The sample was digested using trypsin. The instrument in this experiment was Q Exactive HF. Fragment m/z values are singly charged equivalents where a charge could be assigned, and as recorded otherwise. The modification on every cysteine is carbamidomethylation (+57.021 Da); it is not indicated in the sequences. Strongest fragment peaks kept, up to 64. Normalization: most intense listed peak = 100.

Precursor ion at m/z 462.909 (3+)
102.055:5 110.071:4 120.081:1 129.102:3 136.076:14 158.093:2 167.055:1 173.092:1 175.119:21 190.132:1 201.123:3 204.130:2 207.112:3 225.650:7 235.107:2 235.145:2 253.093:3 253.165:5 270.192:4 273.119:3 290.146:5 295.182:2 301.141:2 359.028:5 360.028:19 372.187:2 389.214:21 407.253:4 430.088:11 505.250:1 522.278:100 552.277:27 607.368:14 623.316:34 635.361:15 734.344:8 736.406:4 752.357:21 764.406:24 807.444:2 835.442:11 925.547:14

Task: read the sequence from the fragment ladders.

Precursor m/z 462.909, charge 3+, neutral mass 1385.705 Da.

Reading from the C-terminal end, the y series starts at water plus a proton (19.018):
y1 175.119: +156.101 = R
y2 290.146: +115.027 = D
y3 389.214: +99.068 = V
y4 552.277: +163.063 = Y
y5 623.316: +71.039 = A
y6 752.357: +129.041 = E
Step from the last y ion to MH+: 634.36 = residues not identified by this step

b series, N-terminal residue first, counted from a proton (1.007):
b2 270.192: +269.185 = a gap that may be L/I + R (this step gives no order)
b3 407.253: +137.061 = H
b4 522.278: +115.025 = D
b5 635.361: +113.083 = L/I
b6 764.406: +129.045 = E
b7 835.442: +71.036 = A

These steps get as far as <269.185>HDLEAYVDR, leaving the gaps open. L is written for L/I.

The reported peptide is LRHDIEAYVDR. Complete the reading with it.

- LR: calculated 269.185, observed 269.185
The whole peptide comes to 1385.705 Da, against 1385.705 measured.

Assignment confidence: near certain
Assignments: {"immonium E": 102.06, "immonium H": 110.07, "immonium Y": 136.08, "y(1)-NH3": 158.09, "y(1)": 175.12, "b(3)++": 204.13, "AY-CO internal": 207.11, "AY internal": 235.11, "HD internal": 253.09, "b(2)-NH3": 253.17, "b(2)": 270.19, "y(2)-NH3": 273.12, "y(2)": 290.15, "y(3)-NH3": 372.19, "y(3)": 389.21, "b(3)": 407.25, "b(4)-NH3": 505.25, "b(4)": 522.28, "y(4)": 552.28, "a(5)": 607.37, "y(5)": 623.32, "b(5)": 635.36, "y(6)-H2O": 734.34, "a(6)": 736.41, "y(6)": 752.36, "b(6)": 764.41, "a(7)": 807.44, "b(7)": 835.44}